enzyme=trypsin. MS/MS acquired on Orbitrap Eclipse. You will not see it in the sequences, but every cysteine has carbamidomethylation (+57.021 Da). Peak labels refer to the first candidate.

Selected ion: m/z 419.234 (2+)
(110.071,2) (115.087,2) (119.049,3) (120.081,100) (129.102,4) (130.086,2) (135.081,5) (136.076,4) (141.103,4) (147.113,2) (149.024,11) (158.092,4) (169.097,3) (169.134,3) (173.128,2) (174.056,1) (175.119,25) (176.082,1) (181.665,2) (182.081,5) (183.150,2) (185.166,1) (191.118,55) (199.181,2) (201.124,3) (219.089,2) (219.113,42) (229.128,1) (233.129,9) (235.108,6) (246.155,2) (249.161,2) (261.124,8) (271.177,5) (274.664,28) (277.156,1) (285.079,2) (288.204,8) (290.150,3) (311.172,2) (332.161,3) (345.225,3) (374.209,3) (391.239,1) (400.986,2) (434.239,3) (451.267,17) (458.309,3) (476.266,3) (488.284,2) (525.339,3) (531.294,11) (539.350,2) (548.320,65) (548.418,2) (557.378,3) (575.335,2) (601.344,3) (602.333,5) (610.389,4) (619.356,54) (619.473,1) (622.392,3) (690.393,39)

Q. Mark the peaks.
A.
175.119,y(1)+
288.204,y(2)+
451.267,y(3)+
548.320,y(4)+
274.664,y(4)++
619.356,y(5)+
690.393,y(6)+
219.113,b(2)+
290.150,b(3)+
158.092,y(1)-NH3+
271.177,y(2)-NH3+
434.239,y(3)-NH3+
531.294,y(4)-NH3+
602.333,y(5)-NH3+
191.118,a(2)+
141.103,AP-CO internal
169.097,AP internal
233.129,PY-CO internal
249.161,YL-CO internal
261.124,PY internal
277.156,YL internal
332.161,APY internal
374.209,PYL internal
120.081,immonium F
136.076,immonium Y

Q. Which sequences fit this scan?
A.
  FAAPYLR (confidence 99%)

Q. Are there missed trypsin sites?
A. Missed sites: 0.

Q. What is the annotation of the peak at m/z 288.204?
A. The peak at m/z 288.204 is assigned to y(2)+, which represents the last 2 residues (LR), charge 1+.

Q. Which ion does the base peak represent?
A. m/z 120.081 corresponds to immonium F, i.e. the immonium ion of phenylalanine.